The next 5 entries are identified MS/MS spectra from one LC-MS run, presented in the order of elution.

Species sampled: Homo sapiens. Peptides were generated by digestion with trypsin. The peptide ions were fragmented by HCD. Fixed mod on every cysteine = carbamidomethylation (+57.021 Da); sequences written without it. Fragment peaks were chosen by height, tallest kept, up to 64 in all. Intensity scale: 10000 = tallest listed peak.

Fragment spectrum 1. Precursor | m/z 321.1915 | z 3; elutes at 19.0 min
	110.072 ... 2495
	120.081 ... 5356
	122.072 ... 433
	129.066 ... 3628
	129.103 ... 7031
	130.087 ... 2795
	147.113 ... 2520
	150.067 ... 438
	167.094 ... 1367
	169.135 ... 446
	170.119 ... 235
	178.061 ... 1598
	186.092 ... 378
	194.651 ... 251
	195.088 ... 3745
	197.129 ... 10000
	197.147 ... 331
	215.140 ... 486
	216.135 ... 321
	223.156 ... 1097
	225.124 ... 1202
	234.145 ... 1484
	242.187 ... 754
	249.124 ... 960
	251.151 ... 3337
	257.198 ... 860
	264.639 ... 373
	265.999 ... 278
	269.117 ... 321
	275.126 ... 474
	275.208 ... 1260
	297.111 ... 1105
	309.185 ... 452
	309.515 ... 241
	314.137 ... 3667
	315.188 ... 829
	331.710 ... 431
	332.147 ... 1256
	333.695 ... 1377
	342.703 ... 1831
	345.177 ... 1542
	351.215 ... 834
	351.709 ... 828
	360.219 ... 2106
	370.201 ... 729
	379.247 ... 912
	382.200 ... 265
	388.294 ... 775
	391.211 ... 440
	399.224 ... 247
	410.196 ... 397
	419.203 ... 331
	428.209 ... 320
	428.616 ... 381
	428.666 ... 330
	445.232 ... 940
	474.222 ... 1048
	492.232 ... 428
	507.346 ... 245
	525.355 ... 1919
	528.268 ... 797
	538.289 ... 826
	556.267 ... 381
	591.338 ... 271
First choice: EIGHHLKK
Match confidence: very high, 99%
Mods: none | Elemental formula: C43H72N14O11 | Precursor mass error: +2.3 ppm | Intensity explained: 36% | Cleavages seen: 6 of 7 | Taxon: Homo sapiens
Peak identities:
* 110.072 = immonium H
* 129.103 = y(1)-H2O
* 130.087 = y(1)-NH3
* 147.113 = y(1)
* 194.651 = y(3)^2
* 215.140 = a(2)
* 225.124 = b(2)-H2O
* 257.198 = y(2)-H2O
* 275.208 = y(2)
* 315.188 = precursor-H2O^3
* 331.710 = y(5)^2
* 332.147 = int. GHH
* 351.709 = y(6)-NH3^2
* 360.219 = y(6)^2
* 379.247 = int. HLK
* 388.294 = y(3)
* 399.224 = b(7)-H2O^2
* 419.203 = b(4)-H2O
* 445.232 = int. IGHH
* 507.346 = y(4)-H2O
* 525.355 = y(4)
* 556.267 = b(5)-H2O

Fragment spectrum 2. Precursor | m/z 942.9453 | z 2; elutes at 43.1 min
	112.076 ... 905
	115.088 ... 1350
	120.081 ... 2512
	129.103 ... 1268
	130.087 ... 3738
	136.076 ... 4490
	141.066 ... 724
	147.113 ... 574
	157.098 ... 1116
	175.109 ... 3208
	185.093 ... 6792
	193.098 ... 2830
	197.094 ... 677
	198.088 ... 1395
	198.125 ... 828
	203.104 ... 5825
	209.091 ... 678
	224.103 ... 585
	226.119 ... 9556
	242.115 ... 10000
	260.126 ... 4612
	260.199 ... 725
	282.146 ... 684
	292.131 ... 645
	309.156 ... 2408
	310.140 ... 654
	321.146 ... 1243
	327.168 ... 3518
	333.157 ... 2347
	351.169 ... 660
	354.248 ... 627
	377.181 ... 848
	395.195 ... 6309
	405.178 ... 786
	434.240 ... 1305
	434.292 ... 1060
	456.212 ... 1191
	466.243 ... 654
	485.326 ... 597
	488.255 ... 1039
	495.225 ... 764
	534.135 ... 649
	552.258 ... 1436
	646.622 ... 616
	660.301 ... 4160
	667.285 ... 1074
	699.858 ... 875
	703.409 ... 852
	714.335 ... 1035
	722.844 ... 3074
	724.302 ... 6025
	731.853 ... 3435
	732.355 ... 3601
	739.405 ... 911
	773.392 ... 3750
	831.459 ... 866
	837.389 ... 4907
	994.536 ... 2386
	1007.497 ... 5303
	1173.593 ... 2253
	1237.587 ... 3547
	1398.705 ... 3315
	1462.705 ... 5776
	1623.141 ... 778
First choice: TTGYPQ[Deamidated]TEGLLGDCMLK
Match confidence: high, 90%
Mods: deamidation on Q6 | Elemental formula: C80H129N19O29S2 | Precursor mass error: +6.1 ppm | Intensity explained: 38% | Cleavages seen: 5 of 16 | Taxon: Homo sapiens
Peak identities:
* 129.103 = y(1)-H2O
* 130.087 = y(1)-NH3
* 136.076 = immonium Y
* 147.113 = y(1)
* 175.109 = a(2)
* 185.093 = b(2)-H2O
* 203.104 = b(2)
* 242.115 = b(3)-H2O
* 260.126 = b(3)
* 260.199 = y(2)
* 405.178 = b(4)-H2O
* 466.243 = y(8)-H2O^2
* 722.844 = y(13)-H2O^2
* 731.853 = y(13)^2
* 732.355 = y(13)^2 isotope
* 1462.705 = y(13)

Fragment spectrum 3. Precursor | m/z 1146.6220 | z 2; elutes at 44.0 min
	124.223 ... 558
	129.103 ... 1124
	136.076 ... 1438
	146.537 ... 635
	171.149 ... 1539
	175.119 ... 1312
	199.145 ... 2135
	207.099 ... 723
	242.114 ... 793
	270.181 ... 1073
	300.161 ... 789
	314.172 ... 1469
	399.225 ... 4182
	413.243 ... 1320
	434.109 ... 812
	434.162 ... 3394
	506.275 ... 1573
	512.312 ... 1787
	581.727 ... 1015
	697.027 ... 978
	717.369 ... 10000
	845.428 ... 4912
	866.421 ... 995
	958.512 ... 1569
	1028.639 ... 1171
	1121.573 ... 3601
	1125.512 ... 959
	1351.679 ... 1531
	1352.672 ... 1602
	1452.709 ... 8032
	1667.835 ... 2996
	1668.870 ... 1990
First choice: VVAEILSKTTEYLQPNPAYR
Match confidence: very high, 99%
Mods: none | Elemental formula: C104H166N26O32 | Precursor mass error: +5.8 ppm | Intensity explained: 77% | Cleavages seen: 13 of 19 | Taxon: Homo sapiens
Peak identities:
* 136.076 = immonium Y
* 171.149 = a(2)
* 175.119 = y(1)
* 199.145 = b(2)
* 270.181 = b(3)
* 314.172 = int. AEI
* 399.225 = b(4)
* 413.243 = int. VAEI
* 506.275 = y(4)
* 512.312 = b(5)
* 717.369 = y(6)
* 845.428 = y(7)
* 958.512 = y(8)
* 1121.573 = y(9)
* 1351.679 = y(11)
* 1352.672 = y(11) isotope
* 1452.709 = y(12)
* 1667.835 = y(14)

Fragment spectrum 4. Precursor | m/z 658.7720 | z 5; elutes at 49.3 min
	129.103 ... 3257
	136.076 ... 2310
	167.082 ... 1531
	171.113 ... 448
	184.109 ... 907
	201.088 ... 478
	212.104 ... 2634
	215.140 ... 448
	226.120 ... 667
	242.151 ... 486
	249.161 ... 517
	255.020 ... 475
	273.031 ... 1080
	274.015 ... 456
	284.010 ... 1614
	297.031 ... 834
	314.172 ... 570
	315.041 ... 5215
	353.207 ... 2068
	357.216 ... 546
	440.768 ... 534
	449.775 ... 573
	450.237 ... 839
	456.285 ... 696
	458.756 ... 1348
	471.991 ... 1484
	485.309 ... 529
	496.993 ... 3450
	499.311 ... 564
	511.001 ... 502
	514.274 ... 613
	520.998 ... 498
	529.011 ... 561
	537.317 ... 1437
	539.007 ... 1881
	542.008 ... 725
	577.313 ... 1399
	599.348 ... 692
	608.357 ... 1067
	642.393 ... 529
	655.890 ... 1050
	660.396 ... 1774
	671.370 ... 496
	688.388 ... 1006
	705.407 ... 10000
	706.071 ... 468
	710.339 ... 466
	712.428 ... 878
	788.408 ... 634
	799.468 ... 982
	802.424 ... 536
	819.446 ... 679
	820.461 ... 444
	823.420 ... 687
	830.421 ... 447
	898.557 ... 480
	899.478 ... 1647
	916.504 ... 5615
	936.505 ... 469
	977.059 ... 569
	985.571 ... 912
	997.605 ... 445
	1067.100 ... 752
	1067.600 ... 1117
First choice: KIDVTNKVVAEILSKTTEYLQPNPAYRAK
Match confidence: very high, 99%
Mods: none | Elemental formula: C148H245N39O45 | Precursor mass error: +4.7 ppm | Intensity explained: 63% | Cleavages seen: 16 of 28 | Taxon: Homo sapiens
Peak identities:
* 129.103 = y(1)-H2O
* 136.076 = immonium Y
* 171.113 = int. VA
* 184.109 = int. PN-CO
* 201.088 = int. AE
* 212.104 = int. PN
* 226.120 = int. QP
* 242.151 = int. LQ
* 314.172 = int. AEI
* 353.207 = y(6)^2
* 357.216 = b(3)
* 440.768 = b(8)-H2O^2
* 449.775 = b(8)^2
* 450.237 = y(8)-NH3^2
* 456.285 = b(4)
* 458.756 = y(8)^2
* 499.311 = b(9)^2
* 514.274 = y(9)-NH3^2
* 537.317 = y(4)
* 599.348 = b(11)^2
* 608.357 = y(5)
* 655.890 = b(12)^2
* 671.370 = b(6)
* 688.388 = y(6)-NH3
* 705.407 = y(6)
* 712.428 = b(13)^2
* 799.468 = b(7)
* 802.424 = y(7)-NH3
* 819.446 = y(7)
* 899.478 = y(8)-NH3
* 916.504 = y(8)
* 977.059 = b(18)-NH3^2
* 985.571 = b(18)^2
* 997.605 = b(9)
* 1067.100 = b(19)^2
* 1067.600 = b(19)^2 isotope

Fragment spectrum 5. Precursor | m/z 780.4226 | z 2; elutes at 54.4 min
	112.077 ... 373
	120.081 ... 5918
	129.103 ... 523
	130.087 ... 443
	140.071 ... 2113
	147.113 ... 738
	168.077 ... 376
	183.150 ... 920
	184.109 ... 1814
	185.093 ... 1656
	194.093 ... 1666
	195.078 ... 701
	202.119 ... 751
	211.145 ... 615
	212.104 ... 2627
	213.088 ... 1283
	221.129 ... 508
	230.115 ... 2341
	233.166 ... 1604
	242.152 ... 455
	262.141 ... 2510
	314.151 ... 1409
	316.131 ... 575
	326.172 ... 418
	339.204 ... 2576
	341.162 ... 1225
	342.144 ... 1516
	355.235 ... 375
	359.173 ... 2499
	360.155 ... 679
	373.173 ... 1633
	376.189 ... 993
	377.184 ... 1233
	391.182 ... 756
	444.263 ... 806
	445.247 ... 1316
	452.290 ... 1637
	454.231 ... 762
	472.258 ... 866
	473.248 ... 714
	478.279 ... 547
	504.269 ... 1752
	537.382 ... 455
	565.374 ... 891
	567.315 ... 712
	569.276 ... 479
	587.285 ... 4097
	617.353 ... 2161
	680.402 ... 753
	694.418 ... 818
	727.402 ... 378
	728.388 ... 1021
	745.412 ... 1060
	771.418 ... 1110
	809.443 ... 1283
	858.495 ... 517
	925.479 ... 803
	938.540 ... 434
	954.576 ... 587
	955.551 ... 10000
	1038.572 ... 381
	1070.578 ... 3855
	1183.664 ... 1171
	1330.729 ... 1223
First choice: QTFIDPLQLLQ[Deamidated]DK
Match confidence: very high, 99%
Mods: deamidation on Q11 | Elemental formula: C71H114N16O23 | Precursor mass error: +4.1 ppm | Intensity explained: 74% | Cleavages seen: 11 of 12 | Taxon: Homo sapiens
Peak identities:
* 120.081 = immonium F
* 129.103 = y(1)-H2O
* 130.087 = y(1)-NH3
* 147.113 = y(1)
* 183.150 = int. PL-CO
* 202.119 = a(2)
* 211.145 = int. PL
* 212.104 = b(2)-H2O
* 213.088 = b(2)-NH3
* 230.115 = b(2)
* 242.152 = int. LQ
* 262.141 = y(2)
* 326.172 = int. IDP
* 339.204 = int. PLQ
* 355.235 = int. LQL
* 359.173 = b(3)-H2O
* 360.155 = b(3)-NH3
* 373.173 = y(3)-H2O
* 376.189 = int. FID
* 377.184 = b(3)
* 391.182 = y(3)
* 452.290 = int. PLQL
* 454.231 = int. DPLQ
* 472.258 = b(4)-H2O
* 478.279 = y(8)^2
* 504.269 = y(4)
* 565.374 = int. PLQLL
* 587.285 = b(5)-H2O
* 617.353 = y(5)
* 694.418 = int. PLQLLQ[Deamidated]
* 727.402 = y(6)-H2O
* 728.388 = y(6)-NH3
* 745.412 = y(6)
* 771.418 = precursor-H2O^2
* 858.495 = y(7)
* 925.479 = b(8)-H2O
* 955.551 = y(8)
* 1038.572 = b(9)-H2O
* 1070.578 = y(9)
* 1183.664 = y(10)
* 1330.729 = y(11)